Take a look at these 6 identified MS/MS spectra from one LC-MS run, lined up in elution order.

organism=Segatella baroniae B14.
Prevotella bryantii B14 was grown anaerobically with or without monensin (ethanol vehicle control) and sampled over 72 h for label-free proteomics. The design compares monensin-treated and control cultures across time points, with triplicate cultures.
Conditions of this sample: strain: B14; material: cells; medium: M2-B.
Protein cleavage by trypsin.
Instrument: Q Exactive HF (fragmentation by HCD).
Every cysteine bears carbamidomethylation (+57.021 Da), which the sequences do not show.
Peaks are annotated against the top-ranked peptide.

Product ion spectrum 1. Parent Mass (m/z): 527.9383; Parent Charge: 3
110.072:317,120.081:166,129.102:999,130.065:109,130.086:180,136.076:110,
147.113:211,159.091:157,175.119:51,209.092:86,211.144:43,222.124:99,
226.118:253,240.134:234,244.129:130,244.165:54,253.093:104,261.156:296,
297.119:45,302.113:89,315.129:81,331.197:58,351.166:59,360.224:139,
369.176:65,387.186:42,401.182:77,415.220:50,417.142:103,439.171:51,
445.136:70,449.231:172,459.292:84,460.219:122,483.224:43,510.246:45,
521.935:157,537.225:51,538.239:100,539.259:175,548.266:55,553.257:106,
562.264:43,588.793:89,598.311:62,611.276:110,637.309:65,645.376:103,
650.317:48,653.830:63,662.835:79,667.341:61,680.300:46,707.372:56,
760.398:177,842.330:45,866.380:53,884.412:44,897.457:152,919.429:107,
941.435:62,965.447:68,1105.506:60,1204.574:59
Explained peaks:
mz,ion
147.113,y1 +K
261.156,y2 +N
360.224,y3 +V
459.292,y4 +V
645.376,y5 +W
760.398,y6 +D
897.457,y7 +H
449.231,y7++
598.311,y10++ +NAI
662.835,y11++ +E
387.186,b3 +EKE
562.264,b9++
129.102,y1-H2O
130.086,y1-NH3
244.129,y2-NH3
653.830,y11-H2O++
240.134,b2-H2O
369.176,b3-H2O
483.224,b4-H2O
667.341,b6-H2O
919.429,b8-H2O
460.219,b8-H2O++
1105.506,b9-H2O
553.257,b9-H2O++
1204.574,b10-H2O
521.935,parent-H2O+++
253.093,HD internal
297.119,ENA-H2O internal
302.113,DW internal
315.129,ENA internal
401.182,DWV internal
439.171,HDW internal
538.239,HDWV internal
110.072,H immonium
159.091,W immonium
Potential peptides:
- EKENAIHDWVVNK (prob. 99%)
PTMs: none
Protein: Peptidyl-prolyl cis-trans isomerase family protein (PBR_2815, D8DZV4)
Location: 450-462

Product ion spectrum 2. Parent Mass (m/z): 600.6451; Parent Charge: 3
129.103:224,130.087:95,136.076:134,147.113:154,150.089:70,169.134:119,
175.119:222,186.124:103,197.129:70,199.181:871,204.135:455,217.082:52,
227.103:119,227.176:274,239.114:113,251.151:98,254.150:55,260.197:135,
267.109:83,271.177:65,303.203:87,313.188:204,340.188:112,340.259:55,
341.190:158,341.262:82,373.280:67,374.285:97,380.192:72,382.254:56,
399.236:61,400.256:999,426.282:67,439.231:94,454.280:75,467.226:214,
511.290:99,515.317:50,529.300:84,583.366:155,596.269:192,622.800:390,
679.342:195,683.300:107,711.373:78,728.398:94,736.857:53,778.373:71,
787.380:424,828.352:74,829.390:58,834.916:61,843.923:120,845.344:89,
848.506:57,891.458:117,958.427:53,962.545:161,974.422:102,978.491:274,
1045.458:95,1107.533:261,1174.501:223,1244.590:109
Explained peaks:
mz,ion
147.113,y1 +K
204.135,y2 +G
303.203,y3 +V
400.256,y4 +P
529.300,y5 +E
728.398,y7 +QA
891.458,y8 +Y
978.491,y9 +S
1107.533,y10 +E
1244.590,y11 +H
622.800,y11++
679.342,y12++ +I
736.857,y13++ +D
787.380,y14++ +T
843.923,y15++ +L
227.176,b2 +LL
129.103,y1-H2O
130.087,y1-NH3
186.124,y2-H2O
511.290,y5-H2O
711.373,y7-NH3
778.373,y14-H2O++
834.916,y15-H2O++
199.181,a2
169.134,PV-CO internal
197.129,PV internal
217.082,TD internal
227.103,EP internal
239.114,HE-CO internal
251.151,IH internal
254.150,PVG internal
267.109,HE internal
380.192,IHE internal
467.226,TDIH internal
136.076,Y immonium
Potential peptides:
- LLTDIHESYQAEPVGK (prob. 99%)
PTMs: none
Protein: 3-deoxy-8-phosphooctulonate synthase (kdsA, D8DWP4)
Location: 76-91

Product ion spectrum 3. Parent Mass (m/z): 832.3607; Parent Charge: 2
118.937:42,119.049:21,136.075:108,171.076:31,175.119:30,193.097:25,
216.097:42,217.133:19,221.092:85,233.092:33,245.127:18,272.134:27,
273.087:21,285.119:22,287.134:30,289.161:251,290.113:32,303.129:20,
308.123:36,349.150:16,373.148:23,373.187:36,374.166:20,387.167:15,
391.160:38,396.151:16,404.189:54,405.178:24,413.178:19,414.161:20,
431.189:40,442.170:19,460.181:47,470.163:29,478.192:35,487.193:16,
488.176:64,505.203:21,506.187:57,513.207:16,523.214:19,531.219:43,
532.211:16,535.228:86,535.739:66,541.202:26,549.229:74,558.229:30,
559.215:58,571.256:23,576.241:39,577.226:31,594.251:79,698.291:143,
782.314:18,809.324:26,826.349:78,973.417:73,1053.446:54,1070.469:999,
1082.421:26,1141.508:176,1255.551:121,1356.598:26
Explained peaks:
mz,ion
175.119,y1 +R
289.161,y2 +N
404.189,y3 +D
535.228,y4 +M
698.291,y5 +Y
826.349,y6 +Q
973.417,y7 +F
1070.469,y8 +P
535.739,y8++
1141.508,y9 +A
571.256,y9++
1255.551,y10 +N
1356.598,y11 +T
221.092,b2 +YG
308.123,b3 +S
523.214,b5 +TN
594.251,b6 +A
272.134,y2-NH3
809.324,y6-NH3
1053.446,y8-NH3
290.113,b3-H2O
391.160,b4-H2O
505.203,b5-H2O
506.187,b5-NH3
576.241,b6-H2O
577.226,b6-NH3
193.097,a2
216.097,TN internal
217.133,PF-CO internal
245.127,PF internal
285.119,STN-H2O internal
287.134,TNA internal
303.129,STN internal
373.187,PFQ internal
374.166,STNA internal
782.314,PFQYMD internal
136.075,Y immonium
Potential peptides:
- YGSTNAPFQYMDNR (prob. 99%)
PTMs: none
Protein: Putative lipoprotein (PBR_0365, D8DY16)
Location: 207-220

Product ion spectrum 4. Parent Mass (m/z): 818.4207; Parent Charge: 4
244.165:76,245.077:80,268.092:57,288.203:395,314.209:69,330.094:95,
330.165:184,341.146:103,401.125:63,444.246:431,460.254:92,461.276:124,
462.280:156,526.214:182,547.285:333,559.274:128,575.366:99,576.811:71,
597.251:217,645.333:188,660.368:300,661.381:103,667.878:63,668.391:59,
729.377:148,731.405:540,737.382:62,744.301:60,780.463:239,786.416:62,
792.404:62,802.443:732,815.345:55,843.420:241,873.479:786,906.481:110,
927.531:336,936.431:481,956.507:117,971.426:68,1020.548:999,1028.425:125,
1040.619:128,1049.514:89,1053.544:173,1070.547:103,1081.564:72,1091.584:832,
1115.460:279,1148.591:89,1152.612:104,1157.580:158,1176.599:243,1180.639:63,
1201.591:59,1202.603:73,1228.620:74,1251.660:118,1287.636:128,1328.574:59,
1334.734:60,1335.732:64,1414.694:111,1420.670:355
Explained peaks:
mz,ion
936.431,y8
1049.514,y9 +I
1148.591,y10 +V
906.481,b8
1053.544,b9 +F
1152.612,b10 +V
576.811,b10++
Potential peptides:
- LITHQNQAFVVYAPENPSIVIPSEAEFEK (prob. 90%)
PTMs: none
Protein: Peptidase, M16 family (PBR_0432, D8DUF2)
Location: 451-479

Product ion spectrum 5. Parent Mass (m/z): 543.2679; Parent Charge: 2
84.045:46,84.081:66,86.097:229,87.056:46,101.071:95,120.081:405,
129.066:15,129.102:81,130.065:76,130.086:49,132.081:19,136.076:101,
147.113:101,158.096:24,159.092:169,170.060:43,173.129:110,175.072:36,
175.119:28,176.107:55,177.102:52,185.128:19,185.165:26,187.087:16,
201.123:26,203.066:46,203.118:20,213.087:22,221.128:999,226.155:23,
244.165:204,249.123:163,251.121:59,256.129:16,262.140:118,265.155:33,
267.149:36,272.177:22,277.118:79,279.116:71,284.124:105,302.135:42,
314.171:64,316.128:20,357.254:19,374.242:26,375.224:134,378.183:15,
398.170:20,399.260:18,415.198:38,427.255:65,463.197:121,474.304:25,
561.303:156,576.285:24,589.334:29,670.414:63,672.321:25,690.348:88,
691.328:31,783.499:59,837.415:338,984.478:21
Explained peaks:
mz,ion
147.113,y1 +K
262.140,y2 +D
375.224,y3 +L
561.303,y4 +W
690.348,y5 +E
837.415,y6 +F
984.478,y7 +F
249.123,b2 +TF
129.102,y1-H2O
130.086,y1-NH3
378.183,b3-H2O
221.128,a2
277.118,FE internal
316.128,EW internal
415.198,WLD internal
463.197,FEW internal
576.285,FEWL internal
84.045,E-H2O immonium
84.081,K-NH3 immonium
86.097,L/I immonium
120.081,F immonium
159.092,W immonium
Potential peptides:
- TFFEWLDK (prob. 99%)
PTMs: none
Protein: Prolyl oligopeptidase family protein (PBR_2222, D8DWZ4)
Location: 684-691

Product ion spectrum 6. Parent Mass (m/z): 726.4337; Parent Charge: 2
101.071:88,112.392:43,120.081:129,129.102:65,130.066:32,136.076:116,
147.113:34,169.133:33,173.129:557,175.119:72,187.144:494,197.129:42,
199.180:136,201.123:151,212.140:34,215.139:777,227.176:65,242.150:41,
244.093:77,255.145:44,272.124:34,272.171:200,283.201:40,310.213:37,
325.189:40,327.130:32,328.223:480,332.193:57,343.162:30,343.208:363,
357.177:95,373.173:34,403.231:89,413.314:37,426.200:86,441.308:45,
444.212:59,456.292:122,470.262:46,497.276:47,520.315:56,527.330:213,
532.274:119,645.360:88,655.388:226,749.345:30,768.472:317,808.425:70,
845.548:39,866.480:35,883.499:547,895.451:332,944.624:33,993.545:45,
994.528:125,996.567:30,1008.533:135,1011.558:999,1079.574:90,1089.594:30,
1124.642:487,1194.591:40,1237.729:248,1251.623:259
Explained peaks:
mz,ion
175.119,y1 +R
272.171,y2 +P
343.208,y3 +A
456.292,y4 +I
527.330,y5 +A
655.388,y6 +Q
768.472,y7 +L
883.499,y8 +D
1011.558,y9 +Q
1124.642,y10 +I
1237.729,y11 +L
215.139,b2 +TL
328.223,b3 +L
441.308,b4 +I
996.567,b9
255.145,y2-NH3
866.480,y8-NH3
993.545,y9-H2O
994.528,y9-NH3
497.276,y9-H2O++
197.129,b2-H2O
310.213,b3-H2O
187.144,a2
413.314,a4
199.180,LL-CO internal
227.176,LL internal
242.150,IQ internal
244.093,QD internal
357.177,IQD internal
470.262,LIQD internal
101.071,Q immonium
Potential peptides:
- TLLIQDLQAIAPR (prob. 99%)
PTMs: none
Protein: Putative membrane protein (PBR_2084, D8DY48)
Location: 185-197